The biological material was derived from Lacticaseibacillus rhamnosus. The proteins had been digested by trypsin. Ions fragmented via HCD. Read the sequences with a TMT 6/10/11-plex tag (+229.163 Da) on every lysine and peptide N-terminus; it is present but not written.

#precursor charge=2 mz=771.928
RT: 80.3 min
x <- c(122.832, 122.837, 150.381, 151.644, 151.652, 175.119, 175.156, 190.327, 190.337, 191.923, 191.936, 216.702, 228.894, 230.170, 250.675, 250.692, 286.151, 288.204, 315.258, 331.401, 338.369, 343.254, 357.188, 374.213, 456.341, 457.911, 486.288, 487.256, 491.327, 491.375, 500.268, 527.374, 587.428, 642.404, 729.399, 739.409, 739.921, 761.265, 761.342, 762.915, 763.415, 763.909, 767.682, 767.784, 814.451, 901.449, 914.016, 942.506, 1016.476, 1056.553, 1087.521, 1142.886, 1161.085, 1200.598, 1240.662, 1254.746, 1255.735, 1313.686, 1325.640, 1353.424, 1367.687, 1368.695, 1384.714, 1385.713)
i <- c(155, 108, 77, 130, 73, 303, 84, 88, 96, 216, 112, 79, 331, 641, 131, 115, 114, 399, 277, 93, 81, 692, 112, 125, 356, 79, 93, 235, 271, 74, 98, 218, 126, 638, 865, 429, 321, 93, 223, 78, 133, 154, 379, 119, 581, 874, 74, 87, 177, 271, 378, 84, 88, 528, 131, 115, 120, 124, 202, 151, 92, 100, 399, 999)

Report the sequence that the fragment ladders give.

The precursor appears at m/z 771.928 with charge 2+; its neutral mass is 1541.841 Da.

y ladder from the C-terminus, baseline water + proton = 19.018:
y1 175.119: +156.101 = R
y3 374.213: +199.094 = a gap (could be A + Q, in either order)
y ion 729.399: +355.186 = a stretch of undetermined residues
y ion 901.449: +172.050 = a gap (could be D + G, in either order)
y ion 1016.476: +115.027 = D
y ion 1087.521: +71.045 = A
y ion 1200.598: +113.077 = L/I
Mass difference, last y ion to MH+: 342.25 = L/I with the terminal +229.16

Start at 1.007 (a proton) and follow the b series from the N-terminus:
b1 343.254: +342.247 = L/I with the terminal +229.16
b2 456.341: +113.087 = L/I
b3 527.374: +71.033 = A
b4 642.404: +115.030 = D
b6 814.451: +172.047 = a gap (could be D + G, in either order)
b7 942.506: +128.055 = Q
b ion 1056.553: +114.047 = perhaps N, or G + G
b ion 1240.662: +184.109 = a gap (could be A + L/I, in either order)
Remainder from the last b ion to MH+ minus water: 284.18 = a gap (could be Q + R, in either order)

Across the two ladders, b 1056.553 to the complement of y 374.213: 113.09 = L/I
Across the two ladders, b 1240.662 to the complement of y 374.213: 71.02 = A
Across the two ladders, b 1240.662 to the complement of y 175.119: 128.07 = Q

The steps fix LLAD(172.047 Da)Q(114.047 Da)LAQR, where a mass stands for residues that they leave open. Leu and Ile weigh the same, so both are written L.

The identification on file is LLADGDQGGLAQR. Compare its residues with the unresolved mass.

172.047 = GD (calculated 172.048)
114.047 = GG (calculated 114.043)
Calculated mass 1541.836 Da; observed 1541.841 Da.

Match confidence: near certain
Fragment matches: 901.449 y9, 729.399 y7, 343.254 b1, 230.170 whole tag, 642.404 b4, 814.451 b6, 1200.598 y12, 1087.521 y11, 456.341 b2, 175.119 y1, 315.258 a1, 1056.553 b9, 527.374 b3, 1016.476 y10, 763.415 precursor-NH3^2+, 1240.662 b11, 374.213 y3, 286.151 y2-NH3, 357.188 y3-NH3, 942.506 b7, 762.915 precursor-H2O^2+